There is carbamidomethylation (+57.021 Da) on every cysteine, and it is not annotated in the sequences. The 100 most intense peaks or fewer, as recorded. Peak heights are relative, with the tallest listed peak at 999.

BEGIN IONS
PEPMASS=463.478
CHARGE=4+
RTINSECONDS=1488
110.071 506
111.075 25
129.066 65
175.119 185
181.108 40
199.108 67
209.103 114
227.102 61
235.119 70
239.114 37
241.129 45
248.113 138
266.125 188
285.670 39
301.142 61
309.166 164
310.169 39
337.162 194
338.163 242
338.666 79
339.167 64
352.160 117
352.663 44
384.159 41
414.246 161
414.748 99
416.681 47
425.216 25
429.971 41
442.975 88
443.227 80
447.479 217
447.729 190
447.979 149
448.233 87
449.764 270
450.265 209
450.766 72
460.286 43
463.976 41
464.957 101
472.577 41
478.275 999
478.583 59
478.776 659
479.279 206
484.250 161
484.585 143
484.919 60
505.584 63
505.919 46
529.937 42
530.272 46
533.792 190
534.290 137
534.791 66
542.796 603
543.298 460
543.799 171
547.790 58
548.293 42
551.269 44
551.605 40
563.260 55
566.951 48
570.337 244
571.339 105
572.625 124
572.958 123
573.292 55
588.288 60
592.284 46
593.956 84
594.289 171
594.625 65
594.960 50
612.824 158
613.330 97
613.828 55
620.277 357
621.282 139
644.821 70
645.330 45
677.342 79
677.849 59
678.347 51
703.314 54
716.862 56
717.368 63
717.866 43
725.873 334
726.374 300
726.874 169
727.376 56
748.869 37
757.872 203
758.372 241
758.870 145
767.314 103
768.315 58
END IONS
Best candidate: AGAHPEGM(+15.99)EGATRPGLQR
ID confidence: 99%
Lower-ranked matches: -
Formula: C75H123N27O26S
Monoisotopic mass: 1849.8853 Da
Intensity explained: 79%
Bond coverage: 12 of 17
From protein: S-geranylgeranyl-glutathione receptor P2RY8 (P2RY8, Q86VZ1)
Measured neutral mass: 1849.883 Da
Annotation: 110.071 immonium H | 111.075 immonium H isotope | 129.066 b2 | 175.119 y1 | 181.108 internal AH-CO | 199.108 internal PE-CO | 209.103 internal AH | 227.102 internal PE | 235.119 internal HP | 266.125 internal GAH | 285.670 y5++ | 309.166 a4 | 310.169 a4 isotope | 337.162 b4 | 384.159 b8++ | 414.246 y7++ | 414.748 y7++ isotope | 447.479 prec-CH4SO++++ | 447.729 prec-CH4SO++++ isotope | 447.979 prec-CH4SO++++ 2nd isotope | 448.233 prec-CH4SO++++ 3rd isotope | 449.764 y8++ | 450.265 y8++ isotope | 450.766 y8++ 2nd isotope | 478.275 y9++ | 478.776 y9++ isotope | 479.279 y9++ 2nd isotope | 505.584 y14+++ | 505.919 y14+++ isotope | 533.792 y10-H2O++ | 534.290 y10-H2O++ isotope | 534.791 y10-H2O++ 2nd isotope | 542.796 y10++ | 543.298 y10++ isotope | 543.799 y10++ 2nd isotope | 551.269 y15+++ | 551.605 y15+++ isotope | 563.260 b6 | 570.337 y5 | 571.339 y5 isotope | 592.284 a7 | 593.956 y17+++ | 594.289 y17+++ isotope | 594.625 y17+++ 2nd isotope | 594.960 y17+++ 3rd isotope | 612.824 y12-CH4SO++ | 613.330 y12-CH4SO++ isotope | 613.828 y12-CH4SO++ 2nd isotope | 620.277 b7 | 621.282 b7 isotope | 644.821 y12++ | 703.314 b8-CH4SO | 725.873 y14-CH4SO++ | 726.374 y14-CH4SO++ isotope | 726.874 y14-CH4SO++ 2nd isotope | 727.376 y14-CH4SO++ 3rd isotope | 748.869 y14-H2O++ | 757.872 y14++ | 758.372 y14++ isotope | 758.870 y14++ 2nd isotope | 767.314 b8 | 768.315 b8 isotope

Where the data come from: The sample is from Homo sapiens. Fragmentation was carried out by HCD.